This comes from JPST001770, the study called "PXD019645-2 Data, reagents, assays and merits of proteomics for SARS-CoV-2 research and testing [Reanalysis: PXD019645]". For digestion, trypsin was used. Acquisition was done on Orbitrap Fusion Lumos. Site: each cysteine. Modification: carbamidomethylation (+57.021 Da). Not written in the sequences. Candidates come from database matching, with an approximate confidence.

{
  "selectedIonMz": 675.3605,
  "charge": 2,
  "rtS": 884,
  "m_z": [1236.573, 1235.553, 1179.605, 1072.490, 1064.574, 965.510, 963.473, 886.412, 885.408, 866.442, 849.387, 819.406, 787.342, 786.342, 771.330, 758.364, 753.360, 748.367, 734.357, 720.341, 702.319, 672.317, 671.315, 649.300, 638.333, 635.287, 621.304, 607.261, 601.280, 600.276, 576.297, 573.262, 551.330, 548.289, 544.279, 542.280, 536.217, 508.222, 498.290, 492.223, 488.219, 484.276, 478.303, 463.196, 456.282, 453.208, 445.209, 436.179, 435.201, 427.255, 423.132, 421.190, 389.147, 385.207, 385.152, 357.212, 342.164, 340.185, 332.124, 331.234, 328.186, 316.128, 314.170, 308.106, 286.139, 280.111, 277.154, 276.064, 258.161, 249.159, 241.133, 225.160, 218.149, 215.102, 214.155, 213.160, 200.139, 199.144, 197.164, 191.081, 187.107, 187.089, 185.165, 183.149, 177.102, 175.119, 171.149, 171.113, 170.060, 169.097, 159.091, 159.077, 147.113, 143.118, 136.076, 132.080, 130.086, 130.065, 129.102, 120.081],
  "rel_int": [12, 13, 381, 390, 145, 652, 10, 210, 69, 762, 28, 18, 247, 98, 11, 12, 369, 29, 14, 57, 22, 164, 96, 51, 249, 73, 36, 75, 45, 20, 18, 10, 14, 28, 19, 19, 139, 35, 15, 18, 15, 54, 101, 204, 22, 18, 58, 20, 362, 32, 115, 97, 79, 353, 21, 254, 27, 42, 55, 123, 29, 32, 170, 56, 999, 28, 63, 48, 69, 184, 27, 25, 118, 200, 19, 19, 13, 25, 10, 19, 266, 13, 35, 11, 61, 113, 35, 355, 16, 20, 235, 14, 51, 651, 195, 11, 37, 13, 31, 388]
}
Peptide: AVDVVLDCFLAK (0.99)
Modified residues: only the fixed ones | Elemental formula: C61H100N14O18S | Calculated monoisotopic mass: 1348.7061 Da | Share of listed intensity explained: 66% | Neutral mass: 1348.706 Da
Fragment ions:
* 147.113 = y1 +K
* 218.149 = y2 +A
* 331.234 = y3 +L
* 478.303 = y4 +F
* 638.333 = y5 +C
* 753.360 = y6 +D
* 866.442 = y7 +L
* 965.510 = y8 +V
* 1064.574 = y9 +V
* 1179.605 = y10 +D
* 171.113 = b2 +AV
* 286.139 = b3 +D
* 385.207 = b4 +V
* 484.276 = b5 +V
* 129.102 = y1-H2O
* 130.086 = y1-NH3
* 200.139 = y2-H2O
* 621.304 = y5-NH3
* 143.118 = a2
* 357.212 = a4
* 456.282 = a5
* 171.149 = internal VV-CO
* 185.165 = internal VL-CO
* 187.107 = internal VD-CO
* 199.144 = internal VV
* 213.160 = internal VL
* 215.102 = internal VD
* 276.064 = internal DC
* 280.111 = internal CF-CO
* 308.106 = internal CF
* 314.170 = internal VDV
* 328.186 = internal VLD
* 389.147 = internal LDC
* 421.190 = internal CFL
* 423.132 = internal DCF
* 427.255 = internal DVVL
* 488.219 = internal VLDC
* 492.223 = internal CFLA
* 536.217 = internal LDCF
* 120.081 = imm F
Another precursor seems to contribute: LYWVDAFYDR [z=2] - y1 175.119, b2 277.154, y3 453.208, y4 600.276, y5 671.315, b6 748.367, y6 786.342, y7 885.408